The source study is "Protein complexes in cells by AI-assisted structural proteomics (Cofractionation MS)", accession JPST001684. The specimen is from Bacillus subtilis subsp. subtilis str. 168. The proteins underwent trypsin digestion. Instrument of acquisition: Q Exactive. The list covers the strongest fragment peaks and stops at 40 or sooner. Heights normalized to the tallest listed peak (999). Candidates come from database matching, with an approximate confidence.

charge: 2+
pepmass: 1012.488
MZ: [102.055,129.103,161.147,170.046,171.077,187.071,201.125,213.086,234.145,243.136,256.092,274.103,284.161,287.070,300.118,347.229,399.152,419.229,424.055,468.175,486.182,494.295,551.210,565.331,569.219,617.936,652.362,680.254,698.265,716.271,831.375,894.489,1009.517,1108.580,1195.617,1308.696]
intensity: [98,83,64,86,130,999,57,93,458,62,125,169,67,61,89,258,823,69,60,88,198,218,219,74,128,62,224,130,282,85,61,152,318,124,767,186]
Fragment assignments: 187.071 is GE internal, 399.152 is b4, 1195.617 is y11, 234.145 is y2, 1009.517 is y9, 698.265 is b7-H2O, 347.229 is y3, 652.362 is y6, 494.295 is y4, 486.182 is b5, 1308.696 is y12, 274.103 is GES internal, 894.489 is y8, 569.219 is b6-H2O, 256.092 is GES-H2O internal, 1108.580 is y10, 102.055 is immonium E, 213.086 is b2, 468.175 is b5-H2O, 716.271 is b7, 129.103 is y1-H2O, 565.331 is y5, 419.229 is LSAF internal, 201.125 is IS internal
Possible identities:
1. [Gln->pyro-Glu]-QTGESTEISVDELSAFISK (very strong)
Mods: cyclisation to pyroglutamate on the N-terminus | Molecular formula: C87H138N20O35 | Calculated mass: 2022.9633 Da | Source protein: Proline--tRNA ligase (proS, O31755) | Position in protein: 545-563 | Protein's organism: Bacillus subtilis | Measured neutral mass: 2022.961 Da | Order taken from the database: Q1-T2, G3-E4, T6-E7, E12-L13, S18-K19